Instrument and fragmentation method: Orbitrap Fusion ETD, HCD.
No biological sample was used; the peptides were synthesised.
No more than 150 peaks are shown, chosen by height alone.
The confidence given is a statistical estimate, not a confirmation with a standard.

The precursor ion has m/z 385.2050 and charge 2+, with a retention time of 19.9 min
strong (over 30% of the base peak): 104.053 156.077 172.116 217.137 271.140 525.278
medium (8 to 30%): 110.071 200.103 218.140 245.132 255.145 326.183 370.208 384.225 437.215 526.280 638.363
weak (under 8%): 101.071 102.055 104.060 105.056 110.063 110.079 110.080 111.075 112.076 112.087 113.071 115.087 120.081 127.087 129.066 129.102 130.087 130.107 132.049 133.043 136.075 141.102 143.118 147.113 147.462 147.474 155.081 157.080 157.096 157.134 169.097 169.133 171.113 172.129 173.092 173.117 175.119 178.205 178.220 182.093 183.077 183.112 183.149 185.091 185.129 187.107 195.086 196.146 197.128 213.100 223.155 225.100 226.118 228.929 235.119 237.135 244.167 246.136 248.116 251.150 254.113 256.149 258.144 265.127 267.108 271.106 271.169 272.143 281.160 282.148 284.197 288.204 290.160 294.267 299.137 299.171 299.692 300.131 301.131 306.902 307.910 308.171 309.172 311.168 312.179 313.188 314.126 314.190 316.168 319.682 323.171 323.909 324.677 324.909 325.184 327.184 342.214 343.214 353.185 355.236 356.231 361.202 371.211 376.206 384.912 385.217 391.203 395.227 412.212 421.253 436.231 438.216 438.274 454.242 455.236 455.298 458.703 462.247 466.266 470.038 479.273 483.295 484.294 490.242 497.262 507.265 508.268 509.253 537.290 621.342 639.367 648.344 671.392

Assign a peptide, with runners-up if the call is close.
MLAQAVH
Est. probability: 99%

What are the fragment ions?
217.137 a2+
156.077 y1+
525.278 y5+
104.053 M immonium
271.140 internal-AQA
255.145 y2+
110.071 H immonium
326.183 y3+
200.103 internal-AQ
245.132 b2+
638.363 y6+
526.280 y5+ 13C
384.225 internal-LAQA
437.215 y4-NH3+
218.140 a2+ 13C
370.208 internal-AQAV
454.242 y4+
436.231 y4-H2O+
313.188 internal-LAQ
143.118 internal-AV-CO
272.143 internal-AQA 13C
639.367 y6+ 13C
299.171 internal-QAV
157.134 internal-LA-CO
185.129 internal-LA
157.080 y1+ 13C
237.135 y2-H2O+
101.071 Q immonium
327.184 y3+ 13C
316.168 b3+
256.149 y2+ 13C
308.171 y3-H2O+
438.216 y4-NH3+ 13C
171.113 internal-AV
246.136 b2+ 13C
314.190 internal-LAQ 13C
105.056 M immonium 13C
371.211 internal-AQAV 13C
111.075 H immonium 13C
319.682 y6++
621.342 y6-NH3+
311.168 y6-NH3++
309.172 y3-H2O+ 13C

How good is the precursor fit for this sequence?
Error in ppm: +0.3 (calculated m/z 385.2049).

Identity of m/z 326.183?
The peak at m/z 326.183 comes from y3+, that is, the last 3 residues (AVH), charge 1+.

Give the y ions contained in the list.
y1, y2, y3, y4, y5 and y6.

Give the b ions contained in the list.
b2 and b3.